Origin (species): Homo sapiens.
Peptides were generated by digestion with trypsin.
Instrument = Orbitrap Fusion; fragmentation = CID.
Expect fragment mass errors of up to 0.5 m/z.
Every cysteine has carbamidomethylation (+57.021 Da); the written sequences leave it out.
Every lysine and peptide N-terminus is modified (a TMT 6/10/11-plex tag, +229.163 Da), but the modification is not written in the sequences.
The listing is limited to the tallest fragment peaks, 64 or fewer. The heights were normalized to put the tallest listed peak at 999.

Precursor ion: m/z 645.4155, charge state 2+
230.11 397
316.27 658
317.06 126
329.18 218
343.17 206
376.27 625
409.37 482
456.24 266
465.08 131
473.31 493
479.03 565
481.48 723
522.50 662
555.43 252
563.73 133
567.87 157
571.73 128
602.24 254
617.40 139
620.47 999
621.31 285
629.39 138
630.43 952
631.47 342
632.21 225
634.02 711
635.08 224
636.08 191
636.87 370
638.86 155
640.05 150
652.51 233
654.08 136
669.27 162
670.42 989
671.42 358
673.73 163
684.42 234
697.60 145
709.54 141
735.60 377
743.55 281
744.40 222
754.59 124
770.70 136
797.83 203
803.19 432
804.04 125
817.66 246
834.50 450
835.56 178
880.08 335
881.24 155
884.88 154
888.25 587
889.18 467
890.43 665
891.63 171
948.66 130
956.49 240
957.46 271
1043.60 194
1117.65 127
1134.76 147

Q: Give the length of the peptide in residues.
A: A total of 7 residues.

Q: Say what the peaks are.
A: y3 = 620.47 | b4 = 670.42 | y1 = 376.27 | y2 = 473.31 | y5 = 834.50 | y4 = 735.60 | precursor-H2O++ = 636.87 | b4 isotope = 671.42 | y3 isotope = 621.31 | b2 or y2-NH3 = 456.24 | b3 = 555.43 | b4-H2O = 652.51 | b1 = 343.17 | y5 isotope = 835.56

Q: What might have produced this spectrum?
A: LLVDFPK (confidence 0.99)

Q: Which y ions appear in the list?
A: y1, y2, y3, y4 and y5.

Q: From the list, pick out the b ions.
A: b1, b3 and b4.

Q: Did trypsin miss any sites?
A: None present.

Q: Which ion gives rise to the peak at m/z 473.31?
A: Ion: y2. m/z: 473.31. Corresponds to the last 2 residues (PK), charge 1+.